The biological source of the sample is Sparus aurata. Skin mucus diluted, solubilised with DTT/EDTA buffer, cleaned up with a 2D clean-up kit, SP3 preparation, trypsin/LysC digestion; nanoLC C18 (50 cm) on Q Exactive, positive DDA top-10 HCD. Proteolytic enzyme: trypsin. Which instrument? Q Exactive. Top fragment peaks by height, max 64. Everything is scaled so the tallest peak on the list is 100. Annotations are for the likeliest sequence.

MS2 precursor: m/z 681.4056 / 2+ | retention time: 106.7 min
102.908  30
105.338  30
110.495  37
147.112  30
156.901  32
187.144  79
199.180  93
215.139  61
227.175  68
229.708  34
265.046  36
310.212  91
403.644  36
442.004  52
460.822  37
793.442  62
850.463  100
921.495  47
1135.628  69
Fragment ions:
147.11: y1
187.14: internal IT-CO
199.18: a2
215.14: internal IT
227.18: b2
310.21: b3-H2O
793.44: y7
850.46: y8
921.50: y9
1135.63: y11
Call: IITLAGPTTSIFK [90%]
Error: +0.0 ppm | Share of listed intensity explained: 68% | Bonds covered: 5 of 12 | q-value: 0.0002 | Protein: Poly(rC) binding protein 2 (LOC115584729, A0A671WDK8) | Protein positions: 52-64 | Neutral mass: 1360.797 Da | Residues the ladder does not order: T3-L4, P7-F12